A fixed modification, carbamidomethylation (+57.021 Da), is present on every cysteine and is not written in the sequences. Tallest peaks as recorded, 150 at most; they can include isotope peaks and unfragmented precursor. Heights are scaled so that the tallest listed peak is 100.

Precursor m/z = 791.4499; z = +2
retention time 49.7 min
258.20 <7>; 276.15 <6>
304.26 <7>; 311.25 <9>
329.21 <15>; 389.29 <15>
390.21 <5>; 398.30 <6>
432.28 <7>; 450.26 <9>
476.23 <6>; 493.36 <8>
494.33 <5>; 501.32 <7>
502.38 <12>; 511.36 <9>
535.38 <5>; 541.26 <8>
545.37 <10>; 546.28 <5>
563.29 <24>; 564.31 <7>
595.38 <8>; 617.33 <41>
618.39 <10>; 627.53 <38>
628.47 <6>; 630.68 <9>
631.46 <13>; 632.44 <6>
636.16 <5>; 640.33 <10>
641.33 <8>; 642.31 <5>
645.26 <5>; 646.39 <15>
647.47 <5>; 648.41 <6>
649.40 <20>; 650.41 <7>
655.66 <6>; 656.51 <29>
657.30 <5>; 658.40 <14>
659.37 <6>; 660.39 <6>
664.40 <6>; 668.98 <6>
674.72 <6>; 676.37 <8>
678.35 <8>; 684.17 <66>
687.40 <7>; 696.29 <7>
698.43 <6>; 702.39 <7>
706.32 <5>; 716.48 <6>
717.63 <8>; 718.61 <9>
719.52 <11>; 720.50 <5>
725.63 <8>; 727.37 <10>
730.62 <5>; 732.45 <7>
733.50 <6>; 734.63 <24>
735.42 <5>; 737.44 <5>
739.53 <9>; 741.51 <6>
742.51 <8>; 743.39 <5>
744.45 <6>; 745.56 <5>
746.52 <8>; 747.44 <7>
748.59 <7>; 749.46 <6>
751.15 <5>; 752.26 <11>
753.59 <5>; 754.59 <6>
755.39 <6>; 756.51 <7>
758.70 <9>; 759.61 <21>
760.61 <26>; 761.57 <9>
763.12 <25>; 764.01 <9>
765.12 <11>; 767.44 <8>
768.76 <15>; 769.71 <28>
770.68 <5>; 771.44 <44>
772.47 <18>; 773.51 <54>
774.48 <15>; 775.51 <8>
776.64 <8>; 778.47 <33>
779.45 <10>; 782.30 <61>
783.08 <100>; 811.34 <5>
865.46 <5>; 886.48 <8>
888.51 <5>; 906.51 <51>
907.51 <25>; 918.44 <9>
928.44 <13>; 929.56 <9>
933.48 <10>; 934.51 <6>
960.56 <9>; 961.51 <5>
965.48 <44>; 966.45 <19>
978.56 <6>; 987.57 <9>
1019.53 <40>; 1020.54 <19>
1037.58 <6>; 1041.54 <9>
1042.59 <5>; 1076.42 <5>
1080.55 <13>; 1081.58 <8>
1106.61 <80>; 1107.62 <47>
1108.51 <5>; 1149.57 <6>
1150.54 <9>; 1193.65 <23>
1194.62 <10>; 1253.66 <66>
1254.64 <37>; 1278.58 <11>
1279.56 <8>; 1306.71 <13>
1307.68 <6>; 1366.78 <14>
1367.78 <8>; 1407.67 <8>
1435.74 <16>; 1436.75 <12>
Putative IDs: {"NTLFSIKEFILEK": "99%"}
Modified residues: none | Calculated mass: 1580.8814 Da | Error: +2.4 ppm | Bond coverage: 12 of 12 | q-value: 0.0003 | Measured neutral mass: 1580.885 Da
Annotation: 276.15 (y_2), 389.29 (y_3), 502.38 (y_4), 649.40 (y_5), 778.47 (y_6), 906.51 (y_7), 1019.53 (y_8), 1106.61 (y_9), 1253.66 (y_10), 627.53 (y_10++), 1366.78 (y_11), 684.17 (y_11++), 734.63 (y_12++), 329.21 (b_3), 476.23 (b_4), 563.29 (b_5), 676.37 (b_6), 933.48 (b_8), 1080.55 (b_9), 1193.65 (b_10), 1306.71 (b_11), 1435.74 (b_12), 258.20 (y_2-H2O), 888.51 (y_7-H2O), 311.25 (b_3-H2O), 658.40 (b_6-H2O), 648.41 (a_6), 782.30 (prec-H2O++), 390.21 (y_3 13C), 564.31 (b_5 13C), 650.41 (y_5 13C), 779.45 (y_6 13C), 907.51 (y_7 13C), 934.51 (b_8 13C), 1020.54 (y_8 13C), 1081.58 (b_9 13C), 1107.62 (y_9 13C), 1194.62 (b_10 13C), 1254.64 (y_10 13C), 1307.68 (b_11 13C), 1367.78 (y_11 13C), 1436.75 (b_12 13C)

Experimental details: Recorded for this sample: run type: standard; material: synthetic tryptic peptide pool. Acquired on Orbitrap Fusion ETD with CID. Fragments were measured at unit resolution, so match them within 0.5 m/z. The peptides are synthetic standards.